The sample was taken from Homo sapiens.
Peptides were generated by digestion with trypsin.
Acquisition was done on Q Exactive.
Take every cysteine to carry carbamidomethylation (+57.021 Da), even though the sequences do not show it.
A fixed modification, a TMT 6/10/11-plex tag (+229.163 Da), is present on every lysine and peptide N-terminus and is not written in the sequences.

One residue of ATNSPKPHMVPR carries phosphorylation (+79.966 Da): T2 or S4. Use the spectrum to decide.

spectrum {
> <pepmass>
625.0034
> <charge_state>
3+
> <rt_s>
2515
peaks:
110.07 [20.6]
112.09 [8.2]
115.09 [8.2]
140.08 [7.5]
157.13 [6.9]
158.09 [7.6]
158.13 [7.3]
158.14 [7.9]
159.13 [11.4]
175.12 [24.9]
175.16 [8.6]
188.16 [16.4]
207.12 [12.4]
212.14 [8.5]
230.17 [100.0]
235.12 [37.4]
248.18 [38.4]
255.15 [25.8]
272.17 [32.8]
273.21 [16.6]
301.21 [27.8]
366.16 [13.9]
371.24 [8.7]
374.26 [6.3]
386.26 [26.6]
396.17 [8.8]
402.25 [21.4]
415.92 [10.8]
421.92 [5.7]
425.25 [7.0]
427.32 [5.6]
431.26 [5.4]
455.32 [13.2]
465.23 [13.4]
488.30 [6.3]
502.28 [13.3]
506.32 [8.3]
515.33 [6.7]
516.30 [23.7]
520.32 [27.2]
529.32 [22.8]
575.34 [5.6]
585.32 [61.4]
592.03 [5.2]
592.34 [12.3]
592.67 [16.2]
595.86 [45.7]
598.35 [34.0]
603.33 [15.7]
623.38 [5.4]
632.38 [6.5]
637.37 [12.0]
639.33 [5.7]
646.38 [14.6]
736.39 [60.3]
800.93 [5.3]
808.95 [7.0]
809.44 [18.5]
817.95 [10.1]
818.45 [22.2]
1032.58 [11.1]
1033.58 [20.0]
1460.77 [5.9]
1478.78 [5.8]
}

The fragment evidence, b2 at 402.25 and b3 at 516.30, agrees with S4 but not with T2. Answer: S4 (ATNS[Phospho]PKPHMVPR).

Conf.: 99%
Ions assigned: imm H at 110.07, imm R-NH3 at 112.09, y1-NH3 at 158.09, y1 at 175.12, internal PH-CO at 207.12, cleaved tag at 230.17, internal PH at 235.12, y2-NH3 at 255.15, y2 at 272.17, a1 at 273.21, b1 at 301.21, internal PHM at 366.16, y3 at 371.24, a2 at 374.26, b2 at 402.25, internal PK-CO at 427.32, internal PK at 455.32, internal PHMV at 465.23, a3 at 488.30, y4 at 502.28, b3 at 516.30, b6-H3PO4++ at 520.32, b4-H3PO4 at 585.32, prec-H3PO4+++ at 592.34, prec-H3PO4+++ isotope at 592.67, y8++ at 595.86, b8-H3PO4++ at 637.37, y5 at 639.33, y6 at 736.39